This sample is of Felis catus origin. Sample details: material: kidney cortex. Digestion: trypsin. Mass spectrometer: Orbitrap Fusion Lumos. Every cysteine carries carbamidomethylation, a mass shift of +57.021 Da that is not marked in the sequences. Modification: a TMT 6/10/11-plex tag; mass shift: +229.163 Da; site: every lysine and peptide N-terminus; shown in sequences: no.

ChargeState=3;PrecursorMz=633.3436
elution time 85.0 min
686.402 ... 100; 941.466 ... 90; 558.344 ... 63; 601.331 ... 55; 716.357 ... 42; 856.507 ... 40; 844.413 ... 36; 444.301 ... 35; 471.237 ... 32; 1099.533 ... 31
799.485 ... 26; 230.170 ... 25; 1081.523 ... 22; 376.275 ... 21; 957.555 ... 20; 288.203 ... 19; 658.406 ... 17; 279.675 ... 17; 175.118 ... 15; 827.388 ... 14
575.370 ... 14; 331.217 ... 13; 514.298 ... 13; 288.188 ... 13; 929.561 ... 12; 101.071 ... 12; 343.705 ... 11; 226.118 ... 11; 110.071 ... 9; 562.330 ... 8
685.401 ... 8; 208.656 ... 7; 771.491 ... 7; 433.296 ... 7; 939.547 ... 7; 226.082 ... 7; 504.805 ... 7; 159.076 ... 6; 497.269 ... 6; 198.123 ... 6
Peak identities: 686.402 -> b4, 941.466 -> y8, 558.344 -> b3, 601.331 -> y5, 716.357 -> y6, 856.507 -> b6, 844.413 -> y7, 444.301 -> b2, 471.237 -> y8++, 1099.533 -> y10, 799.485 -> b5, 230.170 -> cleaved tag, 1081.523 -> y10-H2O, 957.555 -> b7, 288.203 -> y2, 658.406 -> a4, 175.118 -> y1, 827.388 -> y7-NH3, 331.217 -> b1, 514.298 -> y4, 929.561 -> a7, 101.071 -> immonium Q, 226.118 -> internal PQ, 771.491 -> a5, 939.547 -> b7-H2O, 159.076 -> internal GT, 497.269 -> y4-NH3, 198.123 -> internal PQ-CO
Candidate: TLNQLGTPQDSPELR
Est. probability: 0.99
PTMs: only the fixed ones
Calculated mass: 1897.0108 Da
Error: -1.0 ppm
Taxon: Felis catus
Measured neutral mass: 1897.009 Da
Stretches of unproven order: P12-E13